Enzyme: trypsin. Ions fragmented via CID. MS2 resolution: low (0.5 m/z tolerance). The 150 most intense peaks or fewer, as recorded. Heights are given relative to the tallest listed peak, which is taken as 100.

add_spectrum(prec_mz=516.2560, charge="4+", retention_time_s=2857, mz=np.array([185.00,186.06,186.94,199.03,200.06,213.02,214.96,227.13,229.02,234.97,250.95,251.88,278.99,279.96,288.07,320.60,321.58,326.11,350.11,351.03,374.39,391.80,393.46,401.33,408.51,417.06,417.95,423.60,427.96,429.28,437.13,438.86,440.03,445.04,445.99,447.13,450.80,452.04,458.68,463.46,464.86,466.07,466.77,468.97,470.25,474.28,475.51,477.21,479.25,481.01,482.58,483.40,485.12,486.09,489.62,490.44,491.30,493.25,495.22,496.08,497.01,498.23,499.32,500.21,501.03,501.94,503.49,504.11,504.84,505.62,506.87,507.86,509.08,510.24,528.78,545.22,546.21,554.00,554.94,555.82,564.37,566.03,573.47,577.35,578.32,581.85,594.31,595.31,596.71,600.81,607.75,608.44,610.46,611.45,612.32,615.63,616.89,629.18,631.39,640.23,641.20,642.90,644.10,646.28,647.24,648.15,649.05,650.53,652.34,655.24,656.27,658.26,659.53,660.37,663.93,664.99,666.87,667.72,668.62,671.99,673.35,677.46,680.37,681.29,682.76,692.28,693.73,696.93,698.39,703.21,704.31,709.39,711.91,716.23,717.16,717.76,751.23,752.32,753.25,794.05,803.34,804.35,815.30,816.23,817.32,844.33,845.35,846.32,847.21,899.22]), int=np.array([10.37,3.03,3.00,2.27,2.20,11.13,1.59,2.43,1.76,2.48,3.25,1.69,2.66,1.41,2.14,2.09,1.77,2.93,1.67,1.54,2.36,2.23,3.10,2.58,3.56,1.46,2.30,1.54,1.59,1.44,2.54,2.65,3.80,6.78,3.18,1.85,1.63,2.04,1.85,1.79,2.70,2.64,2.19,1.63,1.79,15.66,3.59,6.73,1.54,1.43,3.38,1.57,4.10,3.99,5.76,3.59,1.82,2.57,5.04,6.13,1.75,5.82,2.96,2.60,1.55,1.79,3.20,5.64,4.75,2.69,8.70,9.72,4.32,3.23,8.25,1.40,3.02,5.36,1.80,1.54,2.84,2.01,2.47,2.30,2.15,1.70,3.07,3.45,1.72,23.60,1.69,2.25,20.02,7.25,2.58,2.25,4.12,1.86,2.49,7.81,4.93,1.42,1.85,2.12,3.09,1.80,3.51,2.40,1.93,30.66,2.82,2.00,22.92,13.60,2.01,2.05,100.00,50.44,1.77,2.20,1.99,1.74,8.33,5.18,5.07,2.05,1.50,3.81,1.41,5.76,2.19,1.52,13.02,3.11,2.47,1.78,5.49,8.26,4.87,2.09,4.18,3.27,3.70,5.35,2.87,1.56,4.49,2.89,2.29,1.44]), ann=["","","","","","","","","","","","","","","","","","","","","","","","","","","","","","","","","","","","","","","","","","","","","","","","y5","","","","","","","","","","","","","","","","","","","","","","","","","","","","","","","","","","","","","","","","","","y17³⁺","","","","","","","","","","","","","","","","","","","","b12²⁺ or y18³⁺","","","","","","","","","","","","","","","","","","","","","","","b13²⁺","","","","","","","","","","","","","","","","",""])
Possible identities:
  VYGHNVISHNGMIYCLGGK (99%)
Mods: none
Molecular formula: C91H140N26O25S2
Monoisotopic mass: 2060.9924 Da
Mass error: +1.2 ppm
Bond coverage: 3 of 18
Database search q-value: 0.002
Order not fixed by the main ion series: V1-Y2, G3-I13, C15-K19